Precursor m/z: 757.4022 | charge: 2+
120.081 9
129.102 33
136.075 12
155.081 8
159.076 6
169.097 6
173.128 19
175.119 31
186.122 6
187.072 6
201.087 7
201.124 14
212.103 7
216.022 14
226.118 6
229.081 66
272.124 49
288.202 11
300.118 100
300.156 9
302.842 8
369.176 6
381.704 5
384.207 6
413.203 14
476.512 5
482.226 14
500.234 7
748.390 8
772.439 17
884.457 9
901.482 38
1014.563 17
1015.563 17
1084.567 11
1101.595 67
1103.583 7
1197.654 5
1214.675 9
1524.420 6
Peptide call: [Acetyl]-ADALSIEQNNKIR [high, 99%]
Formula: C63H108N20O23; Calculated monoisotopic mass: 1512.7896 Da; Backbone bonds with an ion: 8 of 12
Labelled peaks:
159.076  internal DA-CO
173.128  internal LS-CO
175.119  y1
187.072  internal DA
201.087  a2
201.124  internal LS
229.081  b2
272.124  a3
288.202  y2
300.118  b3
300.156  internal DAL
413.203  b4
482.226  b5-H2O
500.234  b5
748.390  parent-H2O++
772.439  y6
884.457  y7-NH3
901.482  y7
1014.563  y8
1015.563  y8 13C
1084.567  y9-NH3
1101.595  y9
1197.654  y10-NH3
1214.675  y10

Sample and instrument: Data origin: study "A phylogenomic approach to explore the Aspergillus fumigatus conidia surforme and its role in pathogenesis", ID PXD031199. Conditions of this sample: material: conidial surface peptides (trypsin shaving); medium: potato dextrose agar. Protease for the digest: trypsin. MS used: Q Exactive HF.